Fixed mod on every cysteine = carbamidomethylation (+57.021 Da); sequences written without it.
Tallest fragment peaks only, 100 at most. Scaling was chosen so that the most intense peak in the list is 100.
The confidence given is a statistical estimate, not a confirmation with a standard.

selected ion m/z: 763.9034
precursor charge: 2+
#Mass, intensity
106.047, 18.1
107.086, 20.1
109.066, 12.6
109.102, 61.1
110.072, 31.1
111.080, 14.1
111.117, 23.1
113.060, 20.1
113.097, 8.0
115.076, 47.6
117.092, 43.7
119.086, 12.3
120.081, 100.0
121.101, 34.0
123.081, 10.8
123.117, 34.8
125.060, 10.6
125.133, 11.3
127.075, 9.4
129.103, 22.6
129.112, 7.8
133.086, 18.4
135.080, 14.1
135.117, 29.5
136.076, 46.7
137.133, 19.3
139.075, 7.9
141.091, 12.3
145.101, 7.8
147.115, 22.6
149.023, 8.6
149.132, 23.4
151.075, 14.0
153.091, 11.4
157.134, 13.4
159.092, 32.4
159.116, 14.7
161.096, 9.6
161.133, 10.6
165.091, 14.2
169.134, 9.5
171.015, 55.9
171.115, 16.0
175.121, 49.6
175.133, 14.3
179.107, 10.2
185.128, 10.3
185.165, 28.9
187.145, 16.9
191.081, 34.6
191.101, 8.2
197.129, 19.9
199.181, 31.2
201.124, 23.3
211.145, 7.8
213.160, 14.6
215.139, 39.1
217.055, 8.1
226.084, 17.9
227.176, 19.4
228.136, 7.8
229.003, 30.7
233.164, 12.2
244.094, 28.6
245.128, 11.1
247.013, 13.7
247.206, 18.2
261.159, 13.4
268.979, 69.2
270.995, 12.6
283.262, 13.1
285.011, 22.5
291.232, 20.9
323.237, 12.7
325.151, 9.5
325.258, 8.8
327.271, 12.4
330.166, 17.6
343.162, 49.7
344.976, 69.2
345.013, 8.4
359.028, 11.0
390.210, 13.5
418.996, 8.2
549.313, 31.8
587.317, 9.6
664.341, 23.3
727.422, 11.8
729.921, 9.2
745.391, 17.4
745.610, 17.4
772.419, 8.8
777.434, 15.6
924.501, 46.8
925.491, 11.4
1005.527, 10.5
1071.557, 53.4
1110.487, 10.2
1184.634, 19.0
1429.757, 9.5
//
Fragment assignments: 175.121 y1 +R | 549.313 y4 +NIF | 664.341 y5 +D | 777.434 y6 +I | 924.501 y7 +F | 1071.557 y8 +F | 1184.634 y9 +L | 244.094 b2 +QD | 343.162 b3 +V | 226.084 b2-H2O | 325.151 b3-H2O | 120.081 imm F
Peptide: QDVLFFIDNIFR 99%
Formula: C73H107N17O19
Precursor mass error: -0.4 ppm
Matched intensity: 21%
Backbone bonds with an ion: 8 of 11
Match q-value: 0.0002
Protein match: ATP synthase subunit beta (atpD, A0ABY3YZ45)
Taxon: Streptomyces rimosus
Order taken from the database: Q1-D2, N9-F11

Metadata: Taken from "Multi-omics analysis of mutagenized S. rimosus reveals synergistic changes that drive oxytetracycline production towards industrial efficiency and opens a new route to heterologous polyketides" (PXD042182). Species sampled: Streptomyces rimosus subsp. rimosus. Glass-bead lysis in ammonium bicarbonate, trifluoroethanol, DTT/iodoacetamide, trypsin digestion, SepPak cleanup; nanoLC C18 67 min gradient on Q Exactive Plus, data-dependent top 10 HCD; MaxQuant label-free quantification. The sample: material: cells. Proteins were cut into peptides with trypsin. Fragments with a clear isotope pattern were recalculated as singly charged ions.